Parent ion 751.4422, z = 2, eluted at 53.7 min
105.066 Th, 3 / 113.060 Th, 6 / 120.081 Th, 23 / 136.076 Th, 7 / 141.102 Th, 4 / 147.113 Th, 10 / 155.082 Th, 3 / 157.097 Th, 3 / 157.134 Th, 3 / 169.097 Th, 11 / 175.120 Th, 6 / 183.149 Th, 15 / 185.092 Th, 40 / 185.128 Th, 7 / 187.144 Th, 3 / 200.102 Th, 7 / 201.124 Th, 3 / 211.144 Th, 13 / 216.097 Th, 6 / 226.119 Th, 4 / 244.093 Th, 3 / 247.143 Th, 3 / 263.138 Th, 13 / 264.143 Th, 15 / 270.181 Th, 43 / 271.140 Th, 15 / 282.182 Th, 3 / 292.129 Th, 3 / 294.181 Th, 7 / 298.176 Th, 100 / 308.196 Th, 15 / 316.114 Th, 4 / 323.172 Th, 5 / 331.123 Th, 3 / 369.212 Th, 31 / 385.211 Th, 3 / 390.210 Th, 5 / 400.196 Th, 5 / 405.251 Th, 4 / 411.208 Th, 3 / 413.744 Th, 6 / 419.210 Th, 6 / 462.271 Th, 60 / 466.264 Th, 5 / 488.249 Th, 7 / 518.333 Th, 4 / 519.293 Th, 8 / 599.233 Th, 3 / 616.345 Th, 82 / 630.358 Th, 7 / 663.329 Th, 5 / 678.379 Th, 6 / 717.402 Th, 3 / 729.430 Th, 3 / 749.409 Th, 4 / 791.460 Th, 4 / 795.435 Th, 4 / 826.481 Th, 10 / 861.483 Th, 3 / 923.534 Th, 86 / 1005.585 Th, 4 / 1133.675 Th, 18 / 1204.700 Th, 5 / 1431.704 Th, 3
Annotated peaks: y1 +K (147.11), y2 +F (294.18), y4 +PQ (519.29), y5 +P (616.35), y6 +L (729.43), y7 +P (826.48), y7++ (413.74), y8 +P (923.53), y8++ (462.27), y10 +PL (1133.68), y11 +A (1204.70), b2 +[Acetyl]-AA (185.09), b3 +L (298.18), b4 +A (369.21), b5 +P (466.26), a2 (157.10), a3 (270.18), int(AP-CO) (141.10), int(AL-CO) (157.13), int(AP) (169.10), int(PL-CO) (183.15), int(AL) (185.13), int(PL) (211.14), int(PQ) (226.12), int(LAP) (282.18), int(PLP) (308.20), int(PPQ) (323.17), int(PLPP) (405.25), int(PLPPL) (518.33), int(PPLPPQ) (630.36), imm F (120.08)
What it could be: {"[Acetyl]-AALAPLPPLPPQFK": "99%"}
Mods: acetylation on the N-terminus
Formula: C74H116N16O17
Error: -0.4 ppm
Bond coverage: 11 of 13
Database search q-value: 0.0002
Protein match: Vacuolar protein sorting-associated protein VTA1 homolog (VTA1, A0A8C0PW95)
Observed mass: 1500.870 Da
Order not shown by the fragments: A1-A2, P11-Q12

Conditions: Origin (species): Canis lupus familiaris. Sample conditions: strain: adipose-derived mesenchymal stem cells; material: secretome (conditioned culture medium); health: healthy donor; medium: serum-free DMEM low glucose, 48 h; extract: TCA/deoxycholate protein precipitation, trypsin digest. Protease: trypsin. Run on Q Exactive Plus.